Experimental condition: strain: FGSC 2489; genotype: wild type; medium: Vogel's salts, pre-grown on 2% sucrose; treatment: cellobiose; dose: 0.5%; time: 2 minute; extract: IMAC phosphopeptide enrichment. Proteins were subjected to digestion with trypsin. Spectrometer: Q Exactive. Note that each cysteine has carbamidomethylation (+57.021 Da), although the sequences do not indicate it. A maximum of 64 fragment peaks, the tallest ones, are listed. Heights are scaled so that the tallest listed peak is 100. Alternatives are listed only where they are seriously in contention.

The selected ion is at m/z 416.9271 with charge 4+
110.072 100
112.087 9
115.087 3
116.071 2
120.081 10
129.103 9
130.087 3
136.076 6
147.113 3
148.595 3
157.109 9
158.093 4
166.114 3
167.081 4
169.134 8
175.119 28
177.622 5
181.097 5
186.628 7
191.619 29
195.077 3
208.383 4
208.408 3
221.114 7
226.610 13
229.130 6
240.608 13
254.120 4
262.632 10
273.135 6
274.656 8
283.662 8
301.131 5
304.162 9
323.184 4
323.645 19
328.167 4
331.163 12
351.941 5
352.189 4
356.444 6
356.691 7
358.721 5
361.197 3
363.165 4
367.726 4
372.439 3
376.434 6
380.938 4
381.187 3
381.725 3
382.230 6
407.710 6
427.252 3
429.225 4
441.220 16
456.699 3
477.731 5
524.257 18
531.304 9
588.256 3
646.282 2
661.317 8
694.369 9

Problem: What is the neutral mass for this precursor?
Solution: The calculation (m/z − 1.00728) × 4 returns 1663.679 Da.

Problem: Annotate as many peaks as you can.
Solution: 175.119 (y1), 304.162 (y2), 441.220 (y3), 221.114 (y3^2), 588.256 (y4), 363.165 (y5^2), 157.109 (b2^2), 240.608 (b3^2), 158.093 (y1-NH3), 524.257 (y4-CH4SO), 661.317 (y5-CH4SO), 331.163 (y5-CH4SO^2), 148.595 (b2-NH3^2), 382.230 (b3-H3PO4), 191.619 (b3-H3PO4^2), 646.282 (b5-H3PO4), 323.645 (b5-H3PO4^2), 110.072 (Imm-H), 112.087 (Imm-R-NH3)

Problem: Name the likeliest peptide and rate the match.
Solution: RRS[+79.9663]PS[+79.9663]PVHM[+15.9949]HER - secure